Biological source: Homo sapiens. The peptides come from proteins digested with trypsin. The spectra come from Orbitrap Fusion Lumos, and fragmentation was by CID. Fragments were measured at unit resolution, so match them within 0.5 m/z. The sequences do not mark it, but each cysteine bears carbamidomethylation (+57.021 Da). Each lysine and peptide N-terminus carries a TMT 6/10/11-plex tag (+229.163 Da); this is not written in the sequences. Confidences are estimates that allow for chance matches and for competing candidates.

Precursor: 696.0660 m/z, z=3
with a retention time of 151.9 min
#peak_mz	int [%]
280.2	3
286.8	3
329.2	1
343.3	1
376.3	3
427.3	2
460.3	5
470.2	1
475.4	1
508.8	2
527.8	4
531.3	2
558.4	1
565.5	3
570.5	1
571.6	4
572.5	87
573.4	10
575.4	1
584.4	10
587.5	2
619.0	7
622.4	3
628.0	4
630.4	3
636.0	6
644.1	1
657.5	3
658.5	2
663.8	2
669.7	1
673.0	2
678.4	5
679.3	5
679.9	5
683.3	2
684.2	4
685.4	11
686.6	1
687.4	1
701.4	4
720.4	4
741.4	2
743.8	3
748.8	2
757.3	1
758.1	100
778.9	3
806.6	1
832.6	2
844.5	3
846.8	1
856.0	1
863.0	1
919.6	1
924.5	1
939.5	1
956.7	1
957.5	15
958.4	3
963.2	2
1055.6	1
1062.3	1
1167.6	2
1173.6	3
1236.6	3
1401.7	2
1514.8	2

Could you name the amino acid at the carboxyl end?
Lysine, symbol K.

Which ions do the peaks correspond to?
| m/z | ion |
|---|---|
| 376.3 | y1 |
| 572.5 | y3 |
| 286.8 | y3++ |
| 685.4 | y4 |
| 565.5 | y8++ |
| 460.3 | b2 |
| 957.5 | b7 |
| 527.8 | b8++ |
| 1167.6 | b9 |
| 584.4 | b9++ |
| 628.0 | b10++ |
| 701.4 | b11++ |
| 1514.8 | b12 |
| 758.1 | b12++ |
| 1236.6 | b10-H2O |
| 619.0 | b10-H2O++ |
| 573.4 | y3 iso1 |
| 686.6 | y4 iso1 |
| 958.4 | b7 iso1 |

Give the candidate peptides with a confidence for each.
TEPPSSEPISFIPVK
Estimated confidence: almost certain, 99%

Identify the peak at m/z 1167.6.
m/z: 1167.6 | Ion: b9 | Description: the first 9 residues (TEPPSSEPI), charge 1+

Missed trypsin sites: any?
Count: 0.